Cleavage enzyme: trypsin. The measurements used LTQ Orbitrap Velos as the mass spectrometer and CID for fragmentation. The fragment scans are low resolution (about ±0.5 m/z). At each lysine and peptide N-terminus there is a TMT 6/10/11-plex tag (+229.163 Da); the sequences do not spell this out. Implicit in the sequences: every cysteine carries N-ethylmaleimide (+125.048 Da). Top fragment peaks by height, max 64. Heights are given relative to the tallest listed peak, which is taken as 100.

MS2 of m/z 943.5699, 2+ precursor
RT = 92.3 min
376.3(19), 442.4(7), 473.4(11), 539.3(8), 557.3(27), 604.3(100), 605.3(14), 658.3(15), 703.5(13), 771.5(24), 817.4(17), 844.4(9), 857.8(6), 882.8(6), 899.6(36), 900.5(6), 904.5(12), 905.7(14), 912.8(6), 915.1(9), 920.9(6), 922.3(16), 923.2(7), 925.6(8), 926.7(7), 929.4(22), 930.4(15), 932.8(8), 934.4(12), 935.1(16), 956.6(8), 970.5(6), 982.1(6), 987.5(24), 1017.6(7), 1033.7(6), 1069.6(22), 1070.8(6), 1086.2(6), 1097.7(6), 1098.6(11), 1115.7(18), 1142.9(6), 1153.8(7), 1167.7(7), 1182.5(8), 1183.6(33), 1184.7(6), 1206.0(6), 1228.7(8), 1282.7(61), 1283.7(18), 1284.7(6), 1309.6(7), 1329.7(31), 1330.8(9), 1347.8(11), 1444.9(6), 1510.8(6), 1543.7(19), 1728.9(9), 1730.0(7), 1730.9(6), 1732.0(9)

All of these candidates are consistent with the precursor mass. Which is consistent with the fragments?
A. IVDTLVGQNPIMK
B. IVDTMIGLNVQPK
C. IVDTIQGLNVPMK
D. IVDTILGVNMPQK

Answer: C
Compare the matched b and y ions: 11 for A, 11 for B, 21 for C and 12 for D.

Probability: 0.99
Identified fragments: y1+ at 376.3, b2+ at 442.4, b3-H2O+ at 539.3, b3+ at 557.3, y3+ at 604.3, y3+ isotope at 605.3, b4+ at 658.3, y4+ at 703.5, b5+ at 771.5, y5+ at 817.4, b6+ at 899.6, b6+ isotope at 900.5, parent-H2O++ at 934.4, b7+ at 956.6, y7-NH3+ at 970.5, y7+ at 987.5, b8+ at 1069.6, b8+ isotope at 1070.8, y8-H2O+ at 1097.7, y8-NH3+ at 1098.6, y8+ at 1115.7, b9+ at 1183.6, b9+ isotope at 1184.7, y9+ at 1228.7, b10+ at 1282.7, b10+ isotope at 1283.7, y10+ at 1329.7, y10+ isotope at 1330.8, y11+ at 1444.9, b12+ at 1510.8, y12+ at 1543.7